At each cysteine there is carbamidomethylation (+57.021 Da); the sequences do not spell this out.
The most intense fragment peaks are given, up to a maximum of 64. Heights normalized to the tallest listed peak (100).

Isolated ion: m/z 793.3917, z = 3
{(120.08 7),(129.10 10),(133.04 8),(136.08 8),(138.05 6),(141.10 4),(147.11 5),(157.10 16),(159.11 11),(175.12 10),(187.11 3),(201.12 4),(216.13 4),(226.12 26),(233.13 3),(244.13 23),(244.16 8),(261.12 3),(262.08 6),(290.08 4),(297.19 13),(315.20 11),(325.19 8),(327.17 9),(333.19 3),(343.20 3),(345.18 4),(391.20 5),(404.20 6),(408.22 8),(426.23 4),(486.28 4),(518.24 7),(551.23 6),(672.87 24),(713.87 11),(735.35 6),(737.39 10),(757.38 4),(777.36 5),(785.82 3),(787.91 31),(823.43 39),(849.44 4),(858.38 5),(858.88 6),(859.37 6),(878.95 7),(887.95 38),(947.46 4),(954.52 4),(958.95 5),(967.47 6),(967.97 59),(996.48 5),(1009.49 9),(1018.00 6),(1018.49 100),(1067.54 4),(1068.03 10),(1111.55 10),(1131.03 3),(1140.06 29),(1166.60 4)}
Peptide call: VGSVTCEATQ[+0.9840]GSQTPLSETLRR (high)
Formula: C96H164N30O38S
Theoretical neutral mass: 2377.1544 Da
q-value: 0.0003
Neutral mass: 2377.153 Da
Residues whose order the peaks leave open: G11-T14, P15-R21
Peak assignments:
ion	m/z
a2	129.10
C(cam) immonium	133.04
b2	157.10
int(SV-CO)	159.11
y1	175.12
int(SV)	187.11
int(VT)	201.12
a3	216.13
b3-H2O	226.12
b3	244.13
int(TC)	262.08
int(CE)	290.08
a4	315.20
b4-H2O	325.19
int(QTP)	327.17
b4	343.20
int(GSVT)	345.18
b5-H2O	426.23
y8 2+	486.28
y12 2+	672.87
y13 2+	737.39
y14 2+	787.91
y15 2+	823.43
y16-H2O 2+	878.95
y16 2+	887.95
y17-H2O 2+	958.95
y17 2+	967.97
y18-H2O 2+	1009.49
y18 2+	1018.49
y19 2+	1068.03
y20 2+	1111.55
y21-H2O 2+	1131.03
y21 2+	1140.06

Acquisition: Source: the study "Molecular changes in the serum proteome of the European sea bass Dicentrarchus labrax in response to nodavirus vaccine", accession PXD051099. The sample was prepared from Dicentrarchus labrax. The sample: material: blood serum. For digestion, trypsin was used. Analysis was carried out on Orbitrap Exploris 480.